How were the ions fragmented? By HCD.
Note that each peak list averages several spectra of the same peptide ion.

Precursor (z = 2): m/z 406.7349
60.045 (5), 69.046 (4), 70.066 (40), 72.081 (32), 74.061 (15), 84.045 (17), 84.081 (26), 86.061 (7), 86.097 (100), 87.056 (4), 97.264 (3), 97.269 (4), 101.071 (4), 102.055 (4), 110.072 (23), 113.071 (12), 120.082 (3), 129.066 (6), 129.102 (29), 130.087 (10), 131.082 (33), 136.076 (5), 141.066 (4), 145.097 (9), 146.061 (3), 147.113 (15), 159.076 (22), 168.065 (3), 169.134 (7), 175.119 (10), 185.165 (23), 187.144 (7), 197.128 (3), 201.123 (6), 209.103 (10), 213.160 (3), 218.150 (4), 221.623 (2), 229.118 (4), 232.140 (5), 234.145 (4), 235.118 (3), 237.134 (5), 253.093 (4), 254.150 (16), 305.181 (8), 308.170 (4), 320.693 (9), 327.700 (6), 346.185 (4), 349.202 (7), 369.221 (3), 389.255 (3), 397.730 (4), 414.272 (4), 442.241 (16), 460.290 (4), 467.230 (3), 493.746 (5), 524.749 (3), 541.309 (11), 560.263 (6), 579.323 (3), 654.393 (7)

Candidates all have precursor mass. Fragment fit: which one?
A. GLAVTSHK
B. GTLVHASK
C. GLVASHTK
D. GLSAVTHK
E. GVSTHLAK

Candidate B.

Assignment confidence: 99%
Ions assigned:
m/z 60.045: imm(S)
m/z 72.081: imm(V)
m/z 74.061: imm(T)
m/z 84.081: imm(K-NH3)
m/z 86.097: imm(L/I)
m/z 110.072: imm(H)
m/z 129.102: y1-H2O
m/z 130.087: y1-NH3
m/z 131.082: a2
m/z 141.066: b2-H2O
m/z 147.113: y1
m/z 159.076: b2
m/z 185.165: internal LV-CO
m/z 209.103: internal HA
m/z 213.160: internal LV
m/z 221.623: y4^2
m/z 234.145: y2
m/z 237.134: internal VH
m/z 254.150: b3-H2O
m/z 305.181: y3
m/z 308.170: internal VHA
m/z 327.700: y6^2
m/z 369.221: y7-H2O^2
m/z 397.730: precursor-H2O^2
m/z 442.241: y4
m/z 541.309: y5
m/z 579.323: b6
m/z 654.393: y6